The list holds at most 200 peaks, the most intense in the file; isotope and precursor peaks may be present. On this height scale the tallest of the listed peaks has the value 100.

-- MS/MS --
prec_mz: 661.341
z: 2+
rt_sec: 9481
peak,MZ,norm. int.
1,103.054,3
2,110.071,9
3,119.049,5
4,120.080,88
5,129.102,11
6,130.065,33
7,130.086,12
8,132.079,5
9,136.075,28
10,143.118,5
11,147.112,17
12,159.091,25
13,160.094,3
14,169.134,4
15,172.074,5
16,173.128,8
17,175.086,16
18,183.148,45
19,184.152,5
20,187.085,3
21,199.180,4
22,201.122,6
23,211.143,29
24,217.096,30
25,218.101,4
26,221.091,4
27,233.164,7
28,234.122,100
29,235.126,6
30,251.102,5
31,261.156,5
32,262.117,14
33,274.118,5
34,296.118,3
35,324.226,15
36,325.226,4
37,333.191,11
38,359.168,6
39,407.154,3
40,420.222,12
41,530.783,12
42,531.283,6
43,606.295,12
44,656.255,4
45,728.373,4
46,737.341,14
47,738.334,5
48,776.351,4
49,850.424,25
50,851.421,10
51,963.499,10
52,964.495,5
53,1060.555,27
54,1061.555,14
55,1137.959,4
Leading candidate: NFPLLMWSWK
Reliability: near certain
Close rivals: none in contention
Chemical formula: C66H92N14O13S; Calculated monoisotopic mass: 1320.6689 Da; Intensity explained: 72%; Backbone bonds with an ion: 8 of 9; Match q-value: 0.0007; Precursor neutral mass: 1320.667 Da; Cleavage: one end was not made by the enzyme; Residues the ladder does not order: N1-F2
Peak identities:
a2	234.122
imm F	120.080
int PL-CO	183.148
int PL	211.143
y8	1060.555
y6	850.424
imm W	159.091
y1	147.112
int PLL	324.226
y8 M+1	1061.555
y5	737.341
b2	262.117
y1-NH3	130.086
y4	606.295
y3	420.222
y8^2	530.783
y1-H2O	129.102
y2	333.191
y6 M+1	851.421
y7	963.499
y8^2 M+1	531.283
a2 M+1	235.126
b3	359.168
int PL-CO M+1	184.152
int WS	274.118
y7 M+1	964.495
int PLLMWS	728.373
int PLL M+1	325.226
imm W M+1	160.094

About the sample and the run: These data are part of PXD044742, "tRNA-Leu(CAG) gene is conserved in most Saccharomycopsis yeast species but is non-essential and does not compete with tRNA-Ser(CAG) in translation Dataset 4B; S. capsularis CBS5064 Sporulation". Species sampled: Saccharomycopsis capsularis. Sample details: strain: CBS 5064; material: cells; treatment: sporulation conditions; medium: YM agar; time: 24 days at 25 °C. Cleaved with trypsin. Tandem mass spectra were obtained on Q Exactive by means of HCD fragmentation.